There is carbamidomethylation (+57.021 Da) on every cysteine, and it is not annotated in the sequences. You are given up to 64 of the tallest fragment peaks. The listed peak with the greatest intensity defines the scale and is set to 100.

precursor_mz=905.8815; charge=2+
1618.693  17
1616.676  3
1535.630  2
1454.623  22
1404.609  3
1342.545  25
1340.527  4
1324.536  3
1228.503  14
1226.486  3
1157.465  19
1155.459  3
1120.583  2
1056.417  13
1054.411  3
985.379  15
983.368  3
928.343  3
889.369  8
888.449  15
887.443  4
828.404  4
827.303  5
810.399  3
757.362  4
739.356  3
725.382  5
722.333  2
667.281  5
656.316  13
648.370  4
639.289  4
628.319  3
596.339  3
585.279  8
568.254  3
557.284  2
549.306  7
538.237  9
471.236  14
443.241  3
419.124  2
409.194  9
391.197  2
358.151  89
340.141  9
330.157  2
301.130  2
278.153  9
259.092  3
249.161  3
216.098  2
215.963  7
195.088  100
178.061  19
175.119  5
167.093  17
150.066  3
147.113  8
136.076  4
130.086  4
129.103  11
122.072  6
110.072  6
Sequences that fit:
#1 GHYLNATAGT[-18.0106]CEEM[+15.9949]MK [45%]
#2 GHYLNATAGTCEE[-18.0106]M[+15.9949]MK [20%]
#3 GHYLNATAGTCE[-18.0106]EM[+15.9949]MK [20%]
Neutral mass: 1809.748 Da
Marked peaks (top candidate):
| m/z | ion |
|---|---|
| 110.072 | imm. H |
| 129.103 | y1-H2O |
| 130.086 | y1-NH3 |
| 136.076 | imm. Y |
| 147.113 | y1 |
| 167.093 | a2 |
| 195.088 | b2 |
| 259.092 | internal EE |
| 278.153 | y2 |
| 301.130 | internal HY |
| 330.157 | a3 |
| 340.141 | b3-H2O |
| 358.151 | b3 |
| 391.197 | internal YLN |
| 419.124 | internal CEE |
| 443.241 | a4 |
| 471.236 | b4 |
| 557.284 | a5 |
| 568.254 | b5-NH3 |
| 585.279 | b5 |
| 628.319 | a6 |
| 639.289 | b6-NH3 |
| 656.316 | b6 |
| 739.356 | b7-H2O |
| 757.362 | b7 |
| 828.404 | b8 |
| 983.368 | y8 |
| 1054.411 | y9 |
| 1155.459 | y10 |
| 1226.486 | y11 |
| 1340.527 | y12 |
| 1616.676 | y14 |

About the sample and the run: The specimen is from Brachypodium distachyon. Experimental condition: material: leaf; health: healthy; extract: co-immunoprecipitation eluate, in-gel trypsin digest. Protein cleavage by trypsin. Instrument | Q Exactive HF. Multiply charged fragments may be listed at their singly charged m/z, since the data were charge-deconvoluted.